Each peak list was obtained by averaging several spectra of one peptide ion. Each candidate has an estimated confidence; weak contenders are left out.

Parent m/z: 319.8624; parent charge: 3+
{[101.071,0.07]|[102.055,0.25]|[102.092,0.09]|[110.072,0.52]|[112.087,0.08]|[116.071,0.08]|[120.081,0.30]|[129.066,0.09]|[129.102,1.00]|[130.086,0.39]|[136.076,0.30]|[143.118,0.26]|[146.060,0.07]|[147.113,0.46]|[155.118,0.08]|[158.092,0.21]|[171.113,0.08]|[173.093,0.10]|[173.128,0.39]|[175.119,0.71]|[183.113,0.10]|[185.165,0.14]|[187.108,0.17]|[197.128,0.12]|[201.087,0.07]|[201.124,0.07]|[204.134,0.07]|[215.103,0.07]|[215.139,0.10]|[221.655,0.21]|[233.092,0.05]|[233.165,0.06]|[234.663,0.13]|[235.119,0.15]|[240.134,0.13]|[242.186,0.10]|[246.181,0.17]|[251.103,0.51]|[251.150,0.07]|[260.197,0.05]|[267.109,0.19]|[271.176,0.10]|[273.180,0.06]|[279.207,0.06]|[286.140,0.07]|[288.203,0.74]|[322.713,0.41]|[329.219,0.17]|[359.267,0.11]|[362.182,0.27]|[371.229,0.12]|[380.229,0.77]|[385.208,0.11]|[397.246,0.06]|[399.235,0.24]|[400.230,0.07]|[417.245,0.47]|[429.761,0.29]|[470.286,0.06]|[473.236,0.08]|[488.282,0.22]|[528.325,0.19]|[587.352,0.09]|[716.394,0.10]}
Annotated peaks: {"immonium E": 102.055, "immonium R-NH3": 112.087, "y(1)-NH3": 158.092, "y(1)": 175.119, "b(2)": 242.186, "y(2)": 288.203, "b(3)": 371.229, "y(3)-H2O": 399.235, "y(3)": 417.245, "y(4)": 488.282, "y(5)": 587.352, "y(6)": 716.394}
Sequence: LKEVAEIR
Assignment confidence: near certain
Mods: none
Theoretical neutral mass: 956.5655 Da
Share of listed intensity explained: 25%
Backbone bonds with an ion: 6 of 7
Organism: Escherichia coli

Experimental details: Material from Escherichia coli was analysed. Dissociation method: HCD.